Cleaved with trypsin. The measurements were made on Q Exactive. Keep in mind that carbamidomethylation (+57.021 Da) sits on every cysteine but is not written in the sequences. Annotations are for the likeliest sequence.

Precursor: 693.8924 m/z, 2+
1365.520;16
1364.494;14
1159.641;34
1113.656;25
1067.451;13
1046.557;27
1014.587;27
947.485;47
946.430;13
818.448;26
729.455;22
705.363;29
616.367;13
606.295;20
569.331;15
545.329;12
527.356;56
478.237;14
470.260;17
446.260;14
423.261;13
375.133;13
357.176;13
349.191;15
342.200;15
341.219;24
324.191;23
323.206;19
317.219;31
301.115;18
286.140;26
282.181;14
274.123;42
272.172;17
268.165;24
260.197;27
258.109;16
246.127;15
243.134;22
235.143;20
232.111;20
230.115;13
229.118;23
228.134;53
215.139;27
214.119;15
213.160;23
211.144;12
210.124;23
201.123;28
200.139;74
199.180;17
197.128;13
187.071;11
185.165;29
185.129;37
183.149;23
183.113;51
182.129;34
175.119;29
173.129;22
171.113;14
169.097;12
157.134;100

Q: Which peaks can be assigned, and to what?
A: 200.14 -> a2, 210.12 -> b2-H2O, 228.13 -> b2, 323.21 -> b3-H2O, 324.19 -> b3-NH3, 341.22 -> b3, 342.20 -> LVE internal, 349.19 -> y3, 357.18 -> VQE internal, 423.26 -> b4-NH3, 470.26 -> EIVQ internal, 478.24 -> y4, 569.33 -> b5, 606.30 -> y5, 705.36 -> y6, 818.45 -> y7, 947.49 -> y8, 1046.56 -> y9, 1159.64 -> y10

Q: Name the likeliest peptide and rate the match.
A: QVLVEIVQEAMK (99%)

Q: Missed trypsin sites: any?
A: No missed cleavages.

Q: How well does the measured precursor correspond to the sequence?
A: The m/z should be 693.8867 in theory, so the error is +8.2 ppm.

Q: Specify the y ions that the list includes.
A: y3, y4, y5, y6, y7, y8, y9 and y10.

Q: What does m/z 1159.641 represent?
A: The identity of the m/z 1159.641 peak is y10: the last 10 residues (LVEIVQEAMK), charge 1+.